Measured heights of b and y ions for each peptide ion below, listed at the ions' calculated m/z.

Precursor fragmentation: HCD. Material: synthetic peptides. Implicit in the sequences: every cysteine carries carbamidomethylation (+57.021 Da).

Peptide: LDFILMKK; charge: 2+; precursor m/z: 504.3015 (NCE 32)
<pre>
147.113 (I=520) y1
229.118 (I=780) b2
275.208 (I=420) y2
376.187 (I=650) b3
390.246 (I=400) y6++
406.248 (I=440) y3
447.760 (I=140) y7++
489.271 (I=260) b4
519.332 (I=1000) y4
602.355 (I=20) b5
632.416 (I=530) y5
779.485 (I=980) y6
894.512 (I=990) y7
</pre>

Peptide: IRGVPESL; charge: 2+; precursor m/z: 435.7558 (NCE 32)
<pre>
132.102 (I=730) y1
213.645 (I=20) b4++
219.134 (I=520) y2
262.171 (I=140) b5++
270.192 (I=60) b2
326.692 (I=10) b6++
327.214 (I=100) b3
370.208 (I=30) b7++
426.282 (I=760) b4
445.229 (I=70) y4
523.335 (I=50) b5
652.378 (I=1000) b6
739.410 (I=400) b7
</pre>

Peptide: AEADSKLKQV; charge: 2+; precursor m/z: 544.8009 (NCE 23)
<pre>
118.086 (I=20) y1
201.087 (I=790) b2
246.145 (I=330) y2
272.124 (I=160) b3
351.729 (I=30) y6++
374.240 (I=130) y3
387.151 (I=140) b4
409.243 (I=50) y7++
422.232 (I=20) b8++
444.761 (I=1000) y8++
474.183 (I=70) b5
486.261 (I=840) b9++
487.324 (I=110) y4
509.282 (I=240) y9++
602.278 (I=100) b6
615.419 (I=70) y5
702.451 (I=250) y6
715.362 (I=240) b7
817.478 (I=280) y7
843.457 (I=690) b8
888.515 (I=680) y8
971.516 (I=30) b9
</pre>

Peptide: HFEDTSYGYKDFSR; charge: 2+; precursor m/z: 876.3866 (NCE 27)
<pre>
175.119 (I=160) y1
285.135 (I=1000) b2
409.219 (I=460) y3
414.177 (I=160) b3
524.246 (I=170) y4
529.204 (I=310) b4
630.252 (I=90) b5
717.284 (I=150) b6
734.323 (I=130) y12++
807.857 (I=500) y13++
872.426 (I=350) y7
1035.489 (I=160) y8
1122.521 (I=220) y9
1223.569 (I=380) y10
1338.596 (I=390) y11
1343.554 (I=120) b11
1467.639 (I=910) y12
1614.707 (I=350) y13
</pre>

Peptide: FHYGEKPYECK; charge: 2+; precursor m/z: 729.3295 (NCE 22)
<pre>
147.113 (I=40) y1
285.135 (I=1000) b2
307.143 (I=330) y2
436.186 (I=40) y3
448.198 (I=320) b3
505.219 (I=20) b4
587.266 (I=140) y9++
599.249 (I=20) y4
634.262 (I=160) b5
655.795 (I=340) y10++
656.277 (I=310) b10++
696.302 (I=290) y5
762.357 (I=170) b6
824.397 (I=120) y6
953.440 (I=40) y7
1010.461 (I=350) y8
1022.473 (I=30) b8
1151.516 (I=230) b9
1173.525 (I=820) y9
1311.546 (I=30) b10
</pre>